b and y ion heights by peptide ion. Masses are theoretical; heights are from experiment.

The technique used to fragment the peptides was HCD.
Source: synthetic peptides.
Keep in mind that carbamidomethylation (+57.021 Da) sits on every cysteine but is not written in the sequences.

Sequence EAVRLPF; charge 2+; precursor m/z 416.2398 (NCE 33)
166.086; 11 y1+
201.087; 11 b2+
263.139; 100 y2+
376.223; 9 y3+
456.257; 26 b4+
532.324; 43 y4+
569.341; 17 b5+
631.393; 69 y5+
702.430; 17 y6+

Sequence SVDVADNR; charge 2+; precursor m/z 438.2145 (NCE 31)
175.119; 13 y1+
187.108; 35 b2+
289.162; 57 y2+
302.135; 19 b3+
404.189; 6 y3+
475.226; 31 y4+
574.294; 30 y5+
689.321; 100 y6+

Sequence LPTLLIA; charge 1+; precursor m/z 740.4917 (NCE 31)
211.144; 10 b2+
312.192; 64 b3+
425.276; 100 b4+
538.360; 78 b5+
651.444; 21 b6+

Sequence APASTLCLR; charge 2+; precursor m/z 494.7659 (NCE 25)
169.097; 24 b2+
175.119; 2 y1+
240.134; 11 b3+
288.203; 1 y2+
327.166; 4 b4+
428.214; 1 b5+
448.234; 7 y3+
459.247; 100 y8++
561.318; 9 y4+
662.365; 12 y5+
749.397; 26 y6+
820.435; 34 y7+
917.487; 3 y8+

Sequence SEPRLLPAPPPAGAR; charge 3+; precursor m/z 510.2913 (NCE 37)
175.119; 9 y1+
217.082; 6 b2+
236.137; 15 y5++
284.664; 57 y6++
303.178; 2 y3+
333.190; 38 y7++
348.706; 4 b6++
374.215; 7 y4+
397.232; 9 b7++
432.751; 2 b8++
470.236; 8 b4+
471.267; 83 y5+
568.320; 100 y6+
583.320; 11 b5+
656.896; 14 y13++
665.373; 49 y7+
696.404; 39 b6+
736.410; 5 y8+
793.457; 6 b7+
833.463; 8 y9+
864.494; 74 b8+

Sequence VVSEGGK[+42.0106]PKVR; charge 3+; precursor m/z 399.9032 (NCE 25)
175.119; 2 y1+
199.144; 10 b2+
335.224; 1 y5++
363.735; 2 y6++
392.245; 21 y7++
456.767; 8 y8++
499.335; 14 y4+
500.283; 100 y9++
549.817; 15 y10++
726.462; 2 y6+
783.484; 12 y7+

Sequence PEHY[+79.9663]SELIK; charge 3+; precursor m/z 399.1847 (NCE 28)
147.113; 87 y1+
182.584; 25 b3++
187.144; 2 y3++
227.103; 2 b2+
260.197; 32 y2+
304.099; 13 b4++
347.615; 24 b5++
364.162; 39 b3+
373.281; 15 y3+
412.137; 49 b6++
468.679; 16 b7++
485.226; 7 y7++
502.324; 8 y4+
549.747; 5 y8++
589.356; 14 y5+
607.191; 18 b4+
694.223; 12 b5+
823.266; 100 b6+
832.385; 15 y6+
936.350; 46 b7+

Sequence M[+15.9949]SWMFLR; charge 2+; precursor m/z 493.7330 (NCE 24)
175.119; 19 y1+
235.075; 37 b2+
288.203; 18 y2+
376.699; 7 y5++
421.154; 35 b3+
435.271; 61 y3+
552.195; 4 b4+
566.312; 100 y4+
699.263; 3 b5+
752.391; 86 y5+
812.347; 1 b6+
839.423; 33 y6+

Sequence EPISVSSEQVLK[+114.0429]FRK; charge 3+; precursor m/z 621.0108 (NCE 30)
147.113; 2 y1+
227.103; 1 b2+
303.214; 3 y2+
403.256; 1 y5++
450.282; 7 y3+
452.790; 1 y6++
516.819; 3 y7++
581.341; 6 y8++
624.857; 14 y9++
668.373; 100 y10++
692.420; 10 y4+
717.907; 36 y11++
761.423; 89 y12++
805.504; 15 y5+
817.965; 21 y13++
904.573; 7 y6+
1032.631; 4 y7+
1161.674; 2 y8+
1248.706; 1 y9+
1335.738; 2 y10+